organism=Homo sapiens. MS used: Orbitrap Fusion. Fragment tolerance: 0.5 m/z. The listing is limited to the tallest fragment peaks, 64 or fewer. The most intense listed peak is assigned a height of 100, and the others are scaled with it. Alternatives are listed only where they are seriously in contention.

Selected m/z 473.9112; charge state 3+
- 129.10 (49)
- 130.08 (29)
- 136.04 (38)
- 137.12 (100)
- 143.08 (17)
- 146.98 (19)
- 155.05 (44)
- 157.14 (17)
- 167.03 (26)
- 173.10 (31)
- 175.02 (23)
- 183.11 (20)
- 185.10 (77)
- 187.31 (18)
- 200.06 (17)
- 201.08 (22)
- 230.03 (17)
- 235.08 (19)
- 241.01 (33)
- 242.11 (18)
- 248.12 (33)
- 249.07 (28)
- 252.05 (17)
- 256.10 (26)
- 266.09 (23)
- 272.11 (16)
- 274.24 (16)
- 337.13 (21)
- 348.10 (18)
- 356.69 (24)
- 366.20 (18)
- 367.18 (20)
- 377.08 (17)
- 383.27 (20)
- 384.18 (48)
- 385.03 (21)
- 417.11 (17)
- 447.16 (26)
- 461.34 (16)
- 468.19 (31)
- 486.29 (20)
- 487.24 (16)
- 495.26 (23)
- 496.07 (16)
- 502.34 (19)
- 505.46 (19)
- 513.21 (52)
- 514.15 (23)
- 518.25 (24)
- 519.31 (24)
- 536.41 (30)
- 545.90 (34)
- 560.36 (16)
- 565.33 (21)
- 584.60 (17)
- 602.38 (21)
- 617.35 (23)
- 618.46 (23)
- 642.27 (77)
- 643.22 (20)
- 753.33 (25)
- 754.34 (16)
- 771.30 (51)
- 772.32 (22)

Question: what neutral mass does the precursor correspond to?
1418.712 Da, i.e. (m/z − 1.00728) × 3.

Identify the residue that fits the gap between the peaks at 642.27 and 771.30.
Measured gap 129.03 versus residue mass 129.04: a match to glutamate (E).

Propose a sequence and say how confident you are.
EK[+8.0142]QAALEEEQAR[+10.0083] [0.99]

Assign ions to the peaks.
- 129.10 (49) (unknown)
- 130.08 (29) (unknown)
- 136.04 (38) (unknown)
- 137.12 (100) (unknown)
- 143.08 (17) (unknown)
- 146.98 (19) (unknown)
- 155.05 (44) (unknown)
- 157.14 (17) (unknown)
- 167.03 (26) (unknown)
- 173.10 (31) (unknown)
- 175.02 (23) (unknown)
- 183.11 (20) (unknown)
- 185.10 (77) (y1)
- 187.31 (18) (unknown)
- 200.06 (17) (unknown)
- 201.08 (22) (unknown)
- 230.03 (17) (unknown)
- 235.08 (19) (unknown)
- 241.01 (33) (unknown)
- 242.11 (18) (unknown)
- 248.12 (33) (b2-H2O)
- 249.07 (28) (unknown)
- 252.05 (17) (unknown)
- 256.10 (26) (y2)
- 266.09 (23) (b2)
- 272.11 (16) (unknown)
- 274.24 (16) (unknown)
- 337.13 (21) (unknown)
- 348.10 (18) (unknown)
- 356.69 (24) (unknown)
- 366.20 (18) (a3 or y3-H2O)
- 367.18 (20) (y3-NH3)
- 377.08 (17) (unknown)
- 383.27 (20) (unknown)
- 384.18 (48) (y3)
- 385.03 (21) (unknown)
- 417.11 (17) (unknown)
- 447.16 (26) (unknown)
- 461.34 (16) (unknown)
- 468.19 (31) (parent-H2O+++)
- 486.29 (20) (unknown)
- 487.24 (16) (unknown)
- 495.26 (23) (y4-H2O)
- 496.07 (16) (unknown)
- 502.34 (19) (unknown)
- 505.46 (19) (unknown)
- 513.21 (52) (y4)
- 514.15 (23) (y4 iso1)
- 518.25 (24) (b5-H2O)
- 519.31 (24) (unknown)
- 536.41 (30) (unknown)
- 545.90 (34) (unknown)
- 560.36 (16) (unknown)
- 565.33 (21) (unknown)
- 584.60 (17) (unknown)
- 602.38 (21) (unknown)
- 617.35 (23) (unknown)
- 618.46 (23) (unknown)
- 642.27 (77) (y5)
- 643.22 (20) (y5 iso1)
- 753.33 (25) (unknown)
- 754.34 (16) (unknown)
- 771.30 (51) (y6)
- 772.32 (22) (y6 iso1)

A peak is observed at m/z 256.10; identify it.
At m/z 256.10: y2, corresponding to the last 2 residues (AR), charge 1+.

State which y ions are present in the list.
y1, y2, y3, y4, y5 and y6.

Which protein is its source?
Phosphatidylinositol-binding clathrin assembly protein (PICALM, Q13492), residues 323 to 334.

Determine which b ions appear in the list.
b2.